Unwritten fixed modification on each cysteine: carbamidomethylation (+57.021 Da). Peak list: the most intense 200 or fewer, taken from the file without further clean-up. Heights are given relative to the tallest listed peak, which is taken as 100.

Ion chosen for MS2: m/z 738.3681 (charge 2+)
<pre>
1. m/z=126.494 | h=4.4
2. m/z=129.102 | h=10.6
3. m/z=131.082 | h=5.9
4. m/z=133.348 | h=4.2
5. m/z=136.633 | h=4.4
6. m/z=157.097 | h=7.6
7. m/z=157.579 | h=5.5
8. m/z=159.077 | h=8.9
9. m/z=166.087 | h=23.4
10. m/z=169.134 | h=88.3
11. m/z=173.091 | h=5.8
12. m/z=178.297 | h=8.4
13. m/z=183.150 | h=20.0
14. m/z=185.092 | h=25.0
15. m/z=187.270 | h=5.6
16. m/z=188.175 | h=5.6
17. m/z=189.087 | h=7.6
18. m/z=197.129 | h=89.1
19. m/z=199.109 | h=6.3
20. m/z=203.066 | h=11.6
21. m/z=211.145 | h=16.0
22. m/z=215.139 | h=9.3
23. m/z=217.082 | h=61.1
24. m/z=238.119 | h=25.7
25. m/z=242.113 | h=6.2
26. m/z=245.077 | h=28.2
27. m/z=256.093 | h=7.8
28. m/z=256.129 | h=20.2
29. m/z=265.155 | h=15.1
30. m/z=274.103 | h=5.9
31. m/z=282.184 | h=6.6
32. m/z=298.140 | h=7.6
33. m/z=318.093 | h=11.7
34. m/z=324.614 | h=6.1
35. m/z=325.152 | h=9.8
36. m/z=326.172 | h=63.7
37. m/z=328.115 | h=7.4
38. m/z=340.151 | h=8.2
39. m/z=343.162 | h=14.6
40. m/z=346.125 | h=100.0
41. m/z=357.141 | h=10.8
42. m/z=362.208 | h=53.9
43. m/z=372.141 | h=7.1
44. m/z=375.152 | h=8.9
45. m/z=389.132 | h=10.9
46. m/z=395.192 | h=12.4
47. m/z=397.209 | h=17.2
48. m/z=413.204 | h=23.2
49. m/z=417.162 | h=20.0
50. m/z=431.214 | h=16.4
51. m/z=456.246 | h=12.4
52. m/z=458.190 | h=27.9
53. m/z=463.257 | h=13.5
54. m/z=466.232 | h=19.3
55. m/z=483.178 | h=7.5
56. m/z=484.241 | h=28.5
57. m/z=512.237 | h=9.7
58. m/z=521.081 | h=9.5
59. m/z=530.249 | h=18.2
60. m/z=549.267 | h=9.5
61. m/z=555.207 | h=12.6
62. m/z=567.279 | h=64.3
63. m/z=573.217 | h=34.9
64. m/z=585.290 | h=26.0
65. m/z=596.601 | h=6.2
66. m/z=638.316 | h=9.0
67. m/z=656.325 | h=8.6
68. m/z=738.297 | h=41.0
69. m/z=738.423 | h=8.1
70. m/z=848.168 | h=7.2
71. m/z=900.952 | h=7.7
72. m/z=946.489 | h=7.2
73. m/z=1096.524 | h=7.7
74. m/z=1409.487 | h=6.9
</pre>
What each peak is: 166.087 (y1 +F); 265.155 (y2 +V); 362.208 (y3 +P); 463.257 (y4 +T); 946.489 (y9); 217.082 (b2 +TD); 346.125 (b3 +E); 530.249 (b5 +IA); 328.115 (b3-H2O); 512.237 (b5-H2O); 1096.524 (b11-H2O); 189.087 (a2); 256.093 (int. DSA-H2O); 274.103 (int. DSA); 282.184 (int. IAP); 326.172 (int. PID); 375.152 (int. DSAT); 397.209 (int. APID); 413.204 (int. PIDS); 484.241 (int. PIDSA); 585.290 (int. PIDSAT)
Ranking:
1. TDEIAPIDSATPVF (firm)
Chemical formula: C66H102N14O24 | Theoretical neutral mass: 1474.7191 Da | Precursor mass error: +1.7 ppm | Intensity explained: 38% | Cleavages seen: 7 of 13 | Stretches of unproven order: T1-D2, I4-A5, P6-A10

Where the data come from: Derived from Caenorhabditis elegans. Conditions of this sample: strain: syp-4::ha(ie29); gfp::cosa-1(meIs8); genotype: HA-tagged SYP-4, GFP-tagged COSA-1; material: meiotic nuclei from germline; time: young adult (48 hours after L1); medium: peptone-enriched nematode growth medium with E. coli OP50; treatment: bait: anti-HA antibody (SYP-4::HA); extract: anti-HA immunoprecipitation, in-gel digestion. The enzyme used for digestion was chymotrypsin.